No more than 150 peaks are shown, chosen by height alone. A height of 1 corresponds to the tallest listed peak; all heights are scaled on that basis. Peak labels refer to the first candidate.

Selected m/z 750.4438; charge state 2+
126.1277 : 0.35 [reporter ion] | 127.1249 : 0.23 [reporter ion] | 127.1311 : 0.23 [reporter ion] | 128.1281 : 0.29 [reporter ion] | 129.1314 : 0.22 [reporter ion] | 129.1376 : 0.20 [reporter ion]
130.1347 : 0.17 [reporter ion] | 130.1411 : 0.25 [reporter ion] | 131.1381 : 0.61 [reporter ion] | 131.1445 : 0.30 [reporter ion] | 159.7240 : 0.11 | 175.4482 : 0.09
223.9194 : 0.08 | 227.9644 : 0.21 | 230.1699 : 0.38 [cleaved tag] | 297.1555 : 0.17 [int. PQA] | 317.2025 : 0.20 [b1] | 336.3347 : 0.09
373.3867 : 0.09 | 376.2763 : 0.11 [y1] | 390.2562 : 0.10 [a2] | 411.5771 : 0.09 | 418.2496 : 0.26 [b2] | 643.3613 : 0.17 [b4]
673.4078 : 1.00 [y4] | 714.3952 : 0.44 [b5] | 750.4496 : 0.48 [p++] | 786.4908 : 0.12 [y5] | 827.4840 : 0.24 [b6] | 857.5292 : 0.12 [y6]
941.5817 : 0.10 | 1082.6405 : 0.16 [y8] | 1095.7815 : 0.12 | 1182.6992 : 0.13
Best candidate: (+229.16)-STPQAIPAEK(+229.16) (0.99)
Chemical formula: C61[13C]8H116N14[15N]2O20
Calculated mass: 1498.8761 Da
Error: -2.0 ppm
Explained intensity: 86%
Cleavages seen: 6 of 9
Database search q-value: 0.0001
From protein: HL01062p (nebu, Q9VU17)
Measured neutral mass: 1498.873 Da
Order not fixed by the main ion series: P3-Q4, P7-E9

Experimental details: Species: Drosophila melanogaster. The sample: material: embryos; time: 18-24 h after egg laying; extract: anti-HA immunoprecipitation; mixed conditions: BRWD3-HA IP and Oregon-R control IP, 3 replicates each. The protein sample was treated with trypsin for digestion. The peptide ions were fragmented by HCD; the mass spectrometer was Orbitrap Fusion.